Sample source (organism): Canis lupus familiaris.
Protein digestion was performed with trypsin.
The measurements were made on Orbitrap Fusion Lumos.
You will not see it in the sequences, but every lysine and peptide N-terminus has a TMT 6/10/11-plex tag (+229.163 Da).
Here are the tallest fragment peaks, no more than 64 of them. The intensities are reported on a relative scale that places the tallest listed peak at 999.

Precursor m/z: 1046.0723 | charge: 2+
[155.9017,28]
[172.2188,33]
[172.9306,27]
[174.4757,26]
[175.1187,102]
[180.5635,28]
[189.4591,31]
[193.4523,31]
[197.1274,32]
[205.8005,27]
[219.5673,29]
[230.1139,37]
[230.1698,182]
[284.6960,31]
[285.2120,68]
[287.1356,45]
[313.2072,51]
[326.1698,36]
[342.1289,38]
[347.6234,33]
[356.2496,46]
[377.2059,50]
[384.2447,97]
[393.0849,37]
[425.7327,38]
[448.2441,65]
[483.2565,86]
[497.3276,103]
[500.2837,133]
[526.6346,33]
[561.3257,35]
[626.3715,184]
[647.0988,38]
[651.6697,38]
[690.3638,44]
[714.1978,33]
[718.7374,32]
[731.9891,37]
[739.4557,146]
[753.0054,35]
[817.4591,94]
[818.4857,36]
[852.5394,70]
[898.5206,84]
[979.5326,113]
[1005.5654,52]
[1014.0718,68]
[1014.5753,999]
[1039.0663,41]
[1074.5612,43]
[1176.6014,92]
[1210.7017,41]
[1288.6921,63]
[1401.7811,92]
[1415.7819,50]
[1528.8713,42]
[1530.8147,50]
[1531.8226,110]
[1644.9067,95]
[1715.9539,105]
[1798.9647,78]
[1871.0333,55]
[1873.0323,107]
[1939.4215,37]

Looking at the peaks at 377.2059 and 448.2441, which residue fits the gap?
The two peaks differ by 71.0382; this matches alanine (A), residue mass 71.0371.

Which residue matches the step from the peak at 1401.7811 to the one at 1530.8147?
The step is 129.0336; glutamate (E) has residue mass 129.0426 and matches it.

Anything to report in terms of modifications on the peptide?
Yes, it carries oxidation on M1.

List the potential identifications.
M(ox)ALELLTQEFGIPVER - 0.99

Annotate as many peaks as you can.
y1: 175.1187
cleaved tag: 230.1698
y2-NH3: 287.1356
internal PVE: 326.1698
b1: 377.2059
b2-CH4SO: 384.2447
b2: 448.2441
y4-NH3: 483.2565
b3-CH4SO: 497.3276
y4: 500.2837
b3: 561.3257
b4-CH4SO: 626.3715
b4: 690.3638
b5-CH4SO: 739.4557
y7: 817.4591
b6-CH4SO: 852.5394
b6-H2O: 898.5206
precursor-CH4SO^2+: 1014.0718
y9: 1074.5612
y11: 1288.6921
y12: 1401.7811
y13: 1530.8147